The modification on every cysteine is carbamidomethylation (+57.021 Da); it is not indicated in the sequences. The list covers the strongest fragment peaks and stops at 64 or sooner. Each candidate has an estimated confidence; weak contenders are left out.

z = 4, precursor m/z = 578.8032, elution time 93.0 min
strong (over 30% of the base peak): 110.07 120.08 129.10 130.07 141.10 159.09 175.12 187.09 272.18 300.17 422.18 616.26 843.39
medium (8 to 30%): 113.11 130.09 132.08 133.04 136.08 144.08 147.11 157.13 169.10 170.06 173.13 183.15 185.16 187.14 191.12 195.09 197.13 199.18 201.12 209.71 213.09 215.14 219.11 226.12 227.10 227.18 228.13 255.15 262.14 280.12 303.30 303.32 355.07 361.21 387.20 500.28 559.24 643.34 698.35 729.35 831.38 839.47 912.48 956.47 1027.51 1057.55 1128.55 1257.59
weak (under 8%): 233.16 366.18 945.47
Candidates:
1. IWILTGDKQETAINIGHSCR (almost certain, 99%)
Modifications: only the fixed ones; Elemental formula: C100H162N30O31S; Monoisotopic mass: 2311.1743 Da; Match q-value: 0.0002; Organism: Mus musculus; Stretches of unproven order: I1-W2, I3-Q9, S18-C19
Fragment ions:
ion	m/z
y1	175.12
y3	422.18
y4	559.24
y4 2+	280.12
y4 3+	187.09
y5	616.26
y6	729.35
y7	843.39
y8	956.47
y9	1027.51
y10	1128.55
y11	1257.59
b2	300.17
b11 2+	643.34
a2	272.18
int(LT-CO)	187.14
int(GH)	195.09
int(LT-H2O)	197.13
int(IL-CO)	199.18
int(LT)	215.14
int(IL)	227.18
int(IN)	228.13
immonium H	110.07
immonium C(cam)	133.04
immonium W	159.09

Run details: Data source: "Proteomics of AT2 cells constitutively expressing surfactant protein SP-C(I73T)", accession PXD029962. The sample comes from Mus musculus. Sample conditions: strain: C57BL/6J; material: isolated lung alveolar type 2 cells; genotype: Sftpc I73T knock-in with Emc3 deletion in AT2 cells (I73T/CreERT;Emc3 flox/flox). Cleaved with trypsin. Instrument: Q Exactive HF; fragmentation: HCD.